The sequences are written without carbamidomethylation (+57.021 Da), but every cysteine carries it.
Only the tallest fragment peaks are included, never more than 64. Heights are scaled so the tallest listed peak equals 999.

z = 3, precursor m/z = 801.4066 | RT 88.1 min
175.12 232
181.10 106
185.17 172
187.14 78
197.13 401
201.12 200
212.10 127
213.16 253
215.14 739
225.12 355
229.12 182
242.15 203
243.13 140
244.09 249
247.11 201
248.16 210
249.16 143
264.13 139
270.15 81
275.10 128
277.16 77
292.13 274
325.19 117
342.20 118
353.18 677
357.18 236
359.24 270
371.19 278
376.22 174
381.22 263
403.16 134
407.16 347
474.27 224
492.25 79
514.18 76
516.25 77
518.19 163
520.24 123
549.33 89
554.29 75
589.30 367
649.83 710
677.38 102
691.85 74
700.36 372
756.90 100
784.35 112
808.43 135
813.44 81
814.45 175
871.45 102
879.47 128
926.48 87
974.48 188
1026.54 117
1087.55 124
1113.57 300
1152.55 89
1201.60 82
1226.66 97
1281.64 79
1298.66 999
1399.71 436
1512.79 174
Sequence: ELQYQDIITPNLCHQTSLTK - 0.99
Modifications: only the fixed ones; Calculated monoisotopic mass: 2401.1948 Da; Explained intensity: 63%; Bond coverage: 12 of 19; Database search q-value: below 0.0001; Taxon: Bombyx mori; Order not shown by the fragments: E1-L2, Y4-D6, P10-N11, T16-L18, T19-K20
Peak assignments: 248.16 y2, 549.33 y5, 677.38 y6, 814.45 y7, 974.48 y8, 1087.55 y9, 1298.66 y11, 649.83 y11^2, 1399.71 y12, 700.36 y12^2, 1512.79 y13, 756.90 y13^2, 813.44 y14^2, 243.13 b2, 371.19 b3, 1281.64 y11-NH3, 926.48 y16-NH3^2, 225.12 b2-H2O, 353.18 b3-H2O, 516.25 b4-H2O, 215.14 a2, 201.12 internal-SL, 212.10 internal-PN, 229.12 internal-DI, 242.15 internal-LQ, 244.09 internal-QD, 264.13 internal-QY-CO, 292.13 internal-QY, 325.19 internal-PNL, 342.20 internal-DII, 357.18 internal-QDI, 407.16 internal-YQD, 520.24 internal-YQDI
Further peaks fit a co-eluting peptide: VLYISFAGQELPHK/2 at m/z 801.44, with 213.16 b2, 376.22 b3, 381.22 y3, 808.43 y7, 879.47 y8, 1026.54 y9, 1113.57 y10, 1226.66 y11

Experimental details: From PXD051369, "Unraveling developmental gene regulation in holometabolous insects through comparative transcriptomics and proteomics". The sample comes from Bombyx mori. The protease here was trypsin. Fragment spectra were generated by HCD and measured on Orbitrap Exploris 480.